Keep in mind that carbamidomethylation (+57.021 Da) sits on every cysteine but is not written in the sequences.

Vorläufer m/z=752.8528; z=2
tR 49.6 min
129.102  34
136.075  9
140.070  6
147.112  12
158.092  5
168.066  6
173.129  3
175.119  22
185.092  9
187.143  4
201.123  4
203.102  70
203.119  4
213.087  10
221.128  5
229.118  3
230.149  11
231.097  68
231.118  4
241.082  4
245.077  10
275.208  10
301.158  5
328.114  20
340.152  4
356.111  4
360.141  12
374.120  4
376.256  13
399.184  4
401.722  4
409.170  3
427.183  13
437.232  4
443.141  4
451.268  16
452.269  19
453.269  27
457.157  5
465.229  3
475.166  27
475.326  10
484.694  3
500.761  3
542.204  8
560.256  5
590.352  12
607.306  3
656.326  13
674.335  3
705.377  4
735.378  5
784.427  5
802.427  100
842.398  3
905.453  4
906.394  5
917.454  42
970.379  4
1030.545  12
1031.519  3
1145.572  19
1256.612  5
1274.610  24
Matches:
1. TEEDIDPDDVTKK - confident
Mods: none
Elemental formula: C62H101N15O28
Mass error: -2.0 ppm
Bonds covered: 11 of 12
Species: Mytilus edulis
Order taken from the database: T1-E2
Matched peaks: 147.112 is y1, 275.208 is y2, 376.256 is y3, 475.326 is y4, 590.352 is y5, 705.377 is y6, 802.427 is y7, 401.722 is y7(2+), 917.454 is y8, 1030.545 is y9, 1145.572 is y10, 1274.610 is y11, 231.097 is b2, 360.141 is b3, 475.166 is b4, 129.102 is y1-18, 784.427 is y7-18, 1256.612 is y11-18, 213.087 is b2-18, 457.157 is b4-18, 203.102 is a2, 173.129 is internal VT-28, 201.123 is internal VT, 229.118 is internal DI, 230.149 is internal TK, 245.077 is internal ED, 328.114 is internal DPD, 356.111 is internal EED-18, 374.120 is internal EED, 427.183 is internal PDDV, 443.141 is internal DPDD, 656.326 is internal PDDVTK

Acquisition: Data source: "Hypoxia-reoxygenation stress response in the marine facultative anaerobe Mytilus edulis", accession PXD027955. Source species: Mytilus edulis. Experimental condition: material: digestive gland mitochondria; extract: phosphoprotein enrichment; treatment: normoxic control. Cleavage enzyme: trypsin. Instrument of acquisition: Q Exactive.